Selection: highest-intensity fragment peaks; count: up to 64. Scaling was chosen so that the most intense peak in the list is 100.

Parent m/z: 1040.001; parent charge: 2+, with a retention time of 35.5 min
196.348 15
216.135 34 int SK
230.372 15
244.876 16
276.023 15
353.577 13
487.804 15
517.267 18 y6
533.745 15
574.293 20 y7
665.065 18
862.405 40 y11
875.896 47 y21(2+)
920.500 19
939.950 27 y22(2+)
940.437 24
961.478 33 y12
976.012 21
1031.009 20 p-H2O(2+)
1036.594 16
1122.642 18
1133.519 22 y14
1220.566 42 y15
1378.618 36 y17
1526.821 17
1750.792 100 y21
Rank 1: LSKPSSTSASGDVSGGSGGGGQAK - very likely
Theoretical neutral mass: 2077.9876 Da | Explained intensity: 65% | Bonds covered: 9 of 23 | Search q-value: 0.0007 | Precursor neutral mass: 2077.987 Da | Termini: one end was not made by the enzyme

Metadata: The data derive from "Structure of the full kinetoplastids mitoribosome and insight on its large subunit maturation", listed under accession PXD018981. The study covers Leishmania tarentolae and Trypanosoma cruzi cruzi. enzyme=trypsin. Analysis was carried out on Q Exactive.